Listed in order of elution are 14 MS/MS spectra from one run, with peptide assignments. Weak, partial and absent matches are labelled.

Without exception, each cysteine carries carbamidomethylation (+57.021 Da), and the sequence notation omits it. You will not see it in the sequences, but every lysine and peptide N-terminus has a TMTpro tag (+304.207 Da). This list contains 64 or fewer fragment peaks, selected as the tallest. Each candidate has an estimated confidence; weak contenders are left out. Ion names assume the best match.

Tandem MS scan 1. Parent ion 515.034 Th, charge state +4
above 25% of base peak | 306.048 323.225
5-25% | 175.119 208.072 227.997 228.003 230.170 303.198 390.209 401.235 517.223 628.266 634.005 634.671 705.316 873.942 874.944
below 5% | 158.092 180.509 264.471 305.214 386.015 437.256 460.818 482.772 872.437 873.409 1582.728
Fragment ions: nothing assigned
Top candidate: no reliable match

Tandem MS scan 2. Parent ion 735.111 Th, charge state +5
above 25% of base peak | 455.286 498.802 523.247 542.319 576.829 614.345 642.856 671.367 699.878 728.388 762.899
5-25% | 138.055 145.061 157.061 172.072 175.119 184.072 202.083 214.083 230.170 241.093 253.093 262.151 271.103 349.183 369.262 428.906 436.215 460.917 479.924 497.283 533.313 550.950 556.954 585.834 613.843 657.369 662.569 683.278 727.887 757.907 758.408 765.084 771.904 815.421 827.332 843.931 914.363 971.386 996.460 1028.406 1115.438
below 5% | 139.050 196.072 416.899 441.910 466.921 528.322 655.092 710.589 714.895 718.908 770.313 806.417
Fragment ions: nothing assigned
Top candidate: unassigned

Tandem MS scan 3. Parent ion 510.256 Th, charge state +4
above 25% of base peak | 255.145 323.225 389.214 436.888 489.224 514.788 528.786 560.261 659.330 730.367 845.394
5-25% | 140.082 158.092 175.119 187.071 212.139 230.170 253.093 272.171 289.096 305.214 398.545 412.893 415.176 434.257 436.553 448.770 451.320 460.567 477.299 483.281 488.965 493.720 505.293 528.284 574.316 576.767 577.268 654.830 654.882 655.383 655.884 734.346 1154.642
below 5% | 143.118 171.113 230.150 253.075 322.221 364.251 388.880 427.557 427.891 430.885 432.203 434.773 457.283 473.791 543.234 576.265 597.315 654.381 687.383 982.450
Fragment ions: nothing assigned
Top candidate: no confident match

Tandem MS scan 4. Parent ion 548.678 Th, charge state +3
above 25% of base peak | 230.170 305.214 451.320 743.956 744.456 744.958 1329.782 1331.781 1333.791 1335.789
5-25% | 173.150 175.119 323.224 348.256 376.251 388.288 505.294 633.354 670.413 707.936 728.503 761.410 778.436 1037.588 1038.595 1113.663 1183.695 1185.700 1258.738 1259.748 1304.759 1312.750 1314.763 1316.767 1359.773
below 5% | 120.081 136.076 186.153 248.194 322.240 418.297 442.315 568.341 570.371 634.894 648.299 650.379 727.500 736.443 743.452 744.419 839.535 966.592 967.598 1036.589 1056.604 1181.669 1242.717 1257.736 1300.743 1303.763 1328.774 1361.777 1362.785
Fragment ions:
305.214  whole tag
442.315  y2^2+
451.320  y1
505.294  b2
570.371  y5^2+
633.354  b3
761.410  b5
Top candidate: EAQAGKK, probability 30%; alternatively AEQAGKK, probability 15%

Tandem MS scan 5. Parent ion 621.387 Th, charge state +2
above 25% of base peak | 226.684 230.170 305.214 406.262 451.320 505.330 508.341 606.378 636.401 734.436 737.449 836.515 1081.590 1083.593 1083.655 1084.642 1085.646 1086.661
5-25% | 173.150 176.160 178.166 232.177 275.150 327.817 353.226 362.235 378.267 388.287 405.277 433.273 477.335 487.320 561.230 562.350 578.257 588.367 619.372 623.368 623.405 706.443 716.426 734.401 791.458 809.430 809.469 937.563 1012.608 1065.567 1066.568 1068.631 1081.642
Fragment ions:
305.214  whole tag
378.267  a1
406.262  b1
451.320  y1
508.341  y2
706.443  a5
716.426  b5-H2O
734.436  b5
791.458  b6
836.515  y6
Top candidate: TLAGSGK, probability 25%

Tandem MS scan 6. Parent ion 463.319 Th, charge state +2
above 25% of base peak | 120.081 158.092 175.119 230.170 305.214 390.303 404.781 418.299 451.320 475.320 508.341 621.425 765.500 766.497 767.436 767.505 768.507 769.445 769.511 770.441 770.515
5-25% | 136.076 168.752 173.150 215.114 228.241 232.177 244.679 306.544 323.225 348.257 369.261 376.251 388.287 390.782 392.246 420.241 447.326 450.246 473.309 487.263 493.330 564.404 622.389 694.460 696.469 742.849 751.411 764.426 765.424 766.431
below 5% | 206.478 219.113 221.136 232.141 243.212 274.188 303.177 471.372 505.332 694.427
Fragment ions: nothing assigned
Top candidate: unknown

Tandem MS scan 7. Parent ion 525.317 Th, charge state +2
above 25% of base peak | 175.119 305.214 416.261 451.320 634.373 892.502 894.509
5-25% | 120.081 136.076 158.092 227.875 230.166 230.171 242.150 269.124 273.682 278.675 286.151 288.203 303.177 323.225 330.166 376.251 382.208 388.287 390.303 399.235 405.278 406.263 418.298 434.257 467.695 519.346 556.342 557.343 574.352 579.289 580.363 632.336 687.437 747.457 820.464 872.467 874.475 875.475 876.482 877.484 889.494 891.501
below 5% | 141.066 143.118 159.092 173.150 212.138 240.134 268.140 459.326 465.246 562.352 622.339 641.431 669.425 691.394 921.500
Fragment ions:
158.092  y1-NH3
175.119  y1
242.150  GAL internal
288.203  y2
305.214  whole tag
399.235  y4-NH3
406.263  a1
416.261  y4
434.257  b1
634.373  b3
691.394  b4
Top candidate: EVTGALR, probability 15%; alternatively DLTLAGR, probability 15%

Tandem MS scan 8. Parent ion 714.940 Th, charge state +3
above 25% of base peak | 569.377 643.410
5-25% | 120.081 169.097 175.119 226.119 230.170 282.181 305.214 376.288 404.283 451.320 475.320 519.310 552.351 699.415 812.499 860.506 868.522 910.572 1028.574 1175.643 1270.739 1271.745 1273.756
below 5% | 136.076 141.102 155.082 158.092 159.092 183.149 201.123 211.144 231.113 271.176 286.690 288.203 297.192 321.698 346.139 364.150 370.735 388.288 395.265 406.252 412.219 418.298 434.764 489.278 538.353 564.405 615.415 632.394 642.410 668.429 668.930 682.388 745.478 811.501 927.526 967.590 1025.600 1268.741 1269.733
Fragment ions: nothing assigned
Top candidate: unknown
Part of the spectrum fits: VDILDPALLR, charge 2, m/z 714.94; its peaks: y1 175.119, y2 288.203, b2 519.310, y5 569.377, b3 632.394, b4 745.478, b5 860.506, y8 910.572, y9 1025.600

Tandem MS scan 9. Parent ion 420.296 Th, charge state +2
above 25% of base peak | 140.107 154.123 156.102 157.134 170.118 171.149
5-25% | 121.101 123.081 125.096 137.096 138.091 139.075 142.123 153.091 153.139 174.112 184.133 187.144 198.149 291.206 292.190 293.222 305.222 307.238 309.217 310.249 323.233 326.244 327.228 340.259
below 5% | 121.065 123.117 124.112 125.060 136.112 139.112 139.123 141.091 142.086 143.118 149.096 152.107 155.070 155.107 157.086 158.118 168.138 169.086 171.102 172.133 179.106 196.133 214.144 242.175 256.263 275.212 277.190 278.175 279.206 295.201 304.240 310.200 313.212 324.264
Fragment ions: nothing assigned
Top candidate: none found

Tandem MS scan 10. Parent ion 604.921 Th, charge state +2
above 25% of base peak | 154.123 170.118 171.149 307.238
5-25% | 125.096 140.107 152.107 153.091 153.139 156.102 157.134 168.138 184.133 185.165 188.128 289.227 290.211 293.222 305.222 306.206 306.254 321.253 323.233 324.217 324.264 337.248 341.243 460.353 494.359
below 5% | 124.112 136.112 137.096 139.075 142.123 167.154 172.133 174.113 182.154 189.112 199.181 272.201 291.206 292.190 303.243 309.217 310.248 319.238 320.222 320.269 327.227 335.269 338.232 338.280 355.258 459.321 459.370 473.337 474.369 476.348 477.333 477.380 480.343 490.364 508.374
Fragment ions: nothing assigned
Top candidate: no peptide assigned

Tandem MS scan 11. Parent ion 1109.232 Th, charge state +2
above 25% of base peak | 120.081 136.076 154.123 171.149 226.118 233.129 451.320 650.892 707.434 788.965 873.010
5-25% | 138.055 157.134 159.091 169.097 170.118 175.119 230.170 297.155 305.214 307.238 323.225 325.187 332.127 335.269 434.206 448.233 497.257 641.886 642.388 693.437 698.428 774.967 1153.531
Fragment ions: nothing assigned
Top candidate: unknown

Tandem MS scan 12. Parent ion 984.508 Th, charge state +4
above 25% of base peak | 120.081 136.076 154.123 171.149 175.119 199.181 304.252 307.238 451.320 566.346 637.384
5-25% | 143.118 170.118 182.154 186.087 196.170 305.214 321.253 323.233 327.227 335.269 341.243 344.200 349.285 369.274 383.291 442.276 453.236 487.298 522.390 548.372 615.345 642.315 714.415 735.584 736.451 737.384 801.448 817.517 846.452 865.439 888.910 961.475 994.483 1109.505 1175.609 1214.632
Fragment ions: nothing assigned
Top candidate: unidentified

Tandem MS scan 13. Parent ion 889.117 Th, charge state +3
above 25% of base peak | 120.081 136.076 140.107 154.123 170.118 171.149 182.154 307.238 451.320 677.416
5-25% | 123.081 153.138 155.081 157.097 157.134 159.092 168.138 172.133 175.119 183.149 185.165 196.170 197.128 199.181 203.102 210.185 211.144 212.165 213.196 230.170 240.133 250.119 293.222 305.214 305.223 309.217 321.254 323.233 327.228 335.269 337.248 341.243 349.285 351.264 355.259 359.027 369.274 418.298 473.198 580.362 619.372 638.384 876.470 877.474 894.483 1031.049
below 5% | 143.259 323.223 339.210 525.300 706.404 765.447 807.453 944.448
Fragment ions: nothing assigned
Top candidate: no reliable match

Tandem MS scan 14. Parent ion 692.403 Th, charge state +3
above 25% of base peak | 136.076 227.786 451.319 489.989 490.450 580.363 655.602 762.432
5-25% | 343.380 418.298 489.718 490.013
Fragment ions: nothing assigned
Top candidate: not identified

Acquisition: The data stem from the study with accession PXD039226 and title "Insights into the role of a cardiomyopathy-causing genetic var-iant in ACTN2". Species: Mus musculus. The study asks how the cardiomyopathy-causing Actn2 p.Met228Thr missense variant affects the developing heart, using homozygous mouse embryos, which die before birth. Ventricles from wild-type and homozygous E15.5 embryos (6 per group) were compared by TMT-labelled quantitative proteomics, multiplexed in a single run. Recorded for this sample: strain: C57BL/6J; material: embryonic heart ventricle; time: embryonic day 15.5; multiplexed genotypes: wild type and homozygous Actn2 p.Met228Thr (6 each). Enzymatic digestion was performed using trypsin. Acquisition instrument: Q Exactive HF.